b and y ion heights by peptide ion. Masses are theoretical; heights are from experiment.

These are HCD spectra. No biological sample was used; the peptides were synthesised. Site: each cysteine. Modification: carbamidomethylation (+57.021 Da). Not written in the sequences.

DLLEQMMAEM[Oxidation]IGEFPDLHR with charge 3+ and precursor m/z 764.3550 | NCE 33
970.474 100 [y8]
229.118 72 [b2]
637.342 69 [y5]
175.119 53 [y1]
1083.558 40 [y9]
425.262 39 [y3]
784.410 31 [y6]
342.202 22 [b3]
312.178 18 [y2]
913.453 16 [y7]
1359.636 13 [y11]
471.245 10 [b4]
1430.673 10 [y12]
540.289 9 [y4]

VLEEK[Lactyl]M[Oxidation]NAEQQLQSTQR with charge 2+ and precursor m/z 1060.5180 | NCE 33
1117.560 100 [y9]
491.257 92 [y4]
988.517 74 [y8]
175.119 74 [y1]
619.316 70 [y5]
1302.640 70 [y11]
1188.597 54 [y10]
732.400 53 [y6]
860.458 40 [y7]
213.160 37 [b2]
404.225 29 [y3]
1449.675 28 [y12]
303.178 26 [y2]
342.202 15 [b3]
471.245 7 [b4]
671.361 6 [b5]
818.396 6 [b6]

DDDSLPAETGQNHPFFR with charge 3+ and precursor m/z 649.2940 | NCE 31
700.839 100 [y12^2]
175.119 50 [y1]
566.309 35 [y4]
231.061 28 [b2]
433.120 17 [b4]
346.088 16 [b3]
652.313 12 [y11^2]
552.273 10 [y9^2]
703.367 9 [y5]
1002.490 9 [y8]
757.381 9 [y13^2]
501.749 6 [y8^2]
817.410 6 [y6]
322.187 6 [y2]
546.204 5 [b5]
1232.581 5 [y10]
945.469 4 [y7]
616.794 4 [y10^2]
473.238 3 [y7^2]
800.897 3 [y14^2]
1303.618 3 [y11]
858.410 2 [y15^2]
469.256 1 [y3]
944.384 1 [b9]
1103.538 1 [y9]
352.187 1 [y5^2]

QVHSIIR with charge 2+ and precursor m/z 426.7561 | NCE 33
175.119 100 [y1]
401.287 46 [y3]
288.203 28 [y2]
228.134 2 [b2]
452.225 1 [b4]
488.319 1 [y4]
313.193 1 [y5^2]

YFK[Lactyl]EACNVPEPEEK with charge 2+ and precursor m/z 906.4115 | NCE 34
502.251 100 [y4]
728.346 86 [y6]
511.255 27 [b3]
276.155 14 [y2]
827.415 9 [y7]
311.139 8 [b2]
147.113 6 [y1]
941.457 6 [y8]
711.335 4 [b5]
640.298 4 [b4]
631.293 3 [y5]